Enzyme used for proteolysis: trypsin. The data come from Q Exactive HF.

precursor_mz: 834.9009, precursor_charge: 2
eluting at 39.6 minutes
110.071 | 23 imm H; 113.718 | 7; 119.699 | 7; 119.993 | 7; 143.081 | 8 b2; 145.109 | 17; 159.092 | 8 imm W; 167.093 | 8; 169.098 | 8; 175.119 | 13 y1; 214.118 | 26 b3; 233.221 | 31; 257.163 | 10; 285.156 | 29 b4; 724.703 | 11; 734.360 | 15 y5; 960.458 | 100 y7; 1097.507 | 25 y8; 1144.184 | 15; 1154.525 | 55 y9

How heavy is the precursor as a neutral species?
The neutral mass is 1667.787 Da, from (m/z − 1.00728) × 2.

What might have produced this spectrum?
AAAAMVGHPEWEFPR
Est. probability: 0.99
Also possible: none

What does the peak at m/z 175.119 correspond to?
m/z 175.119, ion y1, the last residue (R), charge 1+.

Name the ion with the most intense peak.
The m/z 960.458 peak is y7, meaning the last 7 residues (PEWEFPR), charge 1+.

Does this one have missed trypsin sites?
No missed sites.

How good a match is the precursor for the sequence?
Calc. m/z 834.9012, error -0.4 ppm.